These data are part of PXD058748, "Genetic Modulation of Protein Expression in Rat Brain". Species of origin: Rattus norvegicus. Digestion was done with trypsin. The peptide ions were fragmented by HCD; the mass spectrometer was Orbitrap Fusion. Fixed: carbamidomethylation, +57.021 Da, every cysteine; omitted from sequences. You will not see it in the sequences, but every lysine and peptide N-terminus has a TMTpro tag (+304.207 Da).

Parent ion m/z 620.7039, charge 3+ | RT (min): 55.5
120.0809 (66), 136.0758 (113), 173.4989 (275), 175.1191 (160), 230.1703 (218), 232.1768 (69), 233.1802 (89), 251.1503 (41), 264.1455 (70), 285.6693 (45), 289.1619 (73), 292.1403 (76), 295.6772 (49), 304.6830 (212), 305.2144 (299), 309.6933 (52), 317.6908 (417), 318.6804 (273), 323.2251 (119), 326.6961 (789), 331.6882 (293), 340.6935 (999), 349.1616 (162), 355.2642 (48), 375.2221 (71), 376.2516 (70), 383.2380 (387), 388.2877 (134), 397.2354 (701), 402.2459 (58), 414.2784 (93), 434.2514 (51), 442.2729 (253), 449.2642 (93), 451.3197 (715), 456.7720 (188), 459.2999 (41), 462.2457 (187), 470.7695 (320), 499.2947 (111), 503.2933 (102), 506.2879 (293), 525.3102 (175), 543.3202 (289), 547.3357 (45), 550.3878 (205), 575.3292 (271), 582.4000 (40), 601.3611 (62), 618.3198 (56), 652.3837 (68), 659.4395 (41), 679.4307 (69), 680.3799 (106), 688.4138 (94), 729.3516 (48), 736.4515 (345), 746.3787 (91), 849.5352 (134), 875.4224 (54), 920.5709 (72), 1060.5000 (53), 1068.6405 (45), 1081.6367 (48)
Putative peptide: HTHLFALGEVK (confidence 99%)
Mods: only the fixed ones
Formula: C74[13C]14H140N18[15N]4O21
Theoretical neutral mass: 1859.0914 Da
Explained intensity: 49%
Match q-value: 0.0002
Neutral mass: 1859.090 Da
Peaks accounted for:
120.0809 66 Imm-F
136.0758 113 ?
173.4989 275 ?
175.1191 160 ?
230.1703 218 ?
232.1768 69 ?
233.1802 89 ?
251.1503 41 int. HL
264.1455 70 ?
285.6693 45 ?
289.1619 73 ?
292.1403 76 ?
295.6772 49 ?
304.6830 212 ?
305.2144 299 tag ion
309.6933 52 ?
317.6908 417 ?
318.6804 273 ?
323.2251 119 ?
326.6961 789 ?
331.6882 293 b(3)-H2O 2+
340.6935 999 b(3) 2+
349.1616 162 ?
355.2642 48 ?
375.2221 71 ?
376.2516 70 ?
383.2380 387 ?
388.2877 134 ?
397.2354 701 b(4) 2+
402.2459 58 ?
414.2784 93 a(1)
434.2514 51 ?
442.2729 253 b(1)
449.2642 93 ?
451.3197 715 y(1)
456.7720 188 ?
459.2999 41 ?
462.2457 187 ?
470.7695 320 b(5) 2+
499.2947 111 ?
503.2933 102 ?
506.2879 293 b(6) 2+
525.3102 175 b(2)-H2O
543.3202 289 b(2)
547.3357 45 ?
550.3878 205 y(2)
575.3292 271 ?
582.4000 40 ?
601.3611 62 ?
618.3198 56 ?
652.3837 68 a(3)
659.4395 41 ?
679.4307 69 y(3)
680.3799 106 b(3)
688.4138 94 ?
729.3516 48 ?
736.4515 345 y(4)
746.3787 91 ?
849.5352 134 y(5)
875.4224 54 ?
920.5709 72 y(6)
1060.5000 53 ?
1068.6405 45 ?
1081.6367 48 ?